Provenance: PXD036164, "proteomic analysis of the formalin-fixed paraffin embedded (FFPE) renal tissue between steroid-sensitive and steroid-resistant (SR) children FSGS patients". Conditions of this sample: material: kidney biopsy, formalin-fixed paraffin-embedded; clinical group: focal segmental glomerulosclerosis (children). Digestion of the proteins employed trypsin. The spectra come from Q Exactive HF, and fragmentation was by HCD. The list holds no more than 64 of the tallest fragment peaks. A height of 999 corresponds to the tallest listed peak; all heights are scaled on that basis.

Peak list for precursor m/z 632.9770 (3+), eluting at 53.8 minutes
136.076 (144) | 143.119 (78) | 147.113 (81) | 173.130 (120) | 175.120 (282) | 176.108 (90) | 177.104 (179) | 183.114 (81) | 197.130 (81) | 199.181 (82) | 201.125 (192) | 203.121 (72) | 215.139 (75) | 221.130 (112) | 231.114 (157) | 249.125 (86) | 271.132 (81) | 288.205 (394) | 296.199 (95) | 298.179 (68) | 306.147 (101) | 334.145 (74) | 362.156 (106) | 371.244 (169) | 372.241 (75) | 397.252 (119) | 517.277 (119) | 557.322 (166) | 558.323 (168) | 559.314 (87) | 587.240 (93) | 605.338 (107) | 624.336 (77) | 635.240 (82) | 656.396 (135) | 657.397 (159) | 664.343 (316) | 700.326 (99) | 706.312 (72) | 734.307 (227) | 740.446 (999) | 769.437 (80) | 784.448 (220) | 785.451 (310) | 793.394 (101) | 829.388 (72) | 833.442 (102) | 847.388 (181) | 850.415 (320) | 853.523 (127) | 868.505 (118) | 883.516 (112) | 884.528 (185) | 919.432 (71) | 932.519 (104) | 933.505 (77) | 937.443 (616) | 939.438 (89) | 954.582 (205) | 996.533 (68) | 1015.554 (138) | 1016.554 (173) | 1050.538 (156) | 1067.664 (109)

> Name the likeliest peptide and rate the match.
FDGGEEVLISGEFNDLR
ID confidence: almost certain, 99%
Alternative assignments: none in contention

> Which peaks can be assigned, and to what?
937.443,y8
288.205,y2
850.415,y7
664.343,y5
175.120,y1
734.307,b7
847.388,b8
1050.538,y9
517.277,y4
793.394,y6
635.240,b6
334.145,int GEF
706.312,a7
829.388,b8-H2O
919.432,y8-H2O
Probable second peptide in the scan: FTMVQVWPVR [z=2] - b2 249.125, y3 371.244, y4 557.322, y5 656.396, y6 784.448, y7 883.516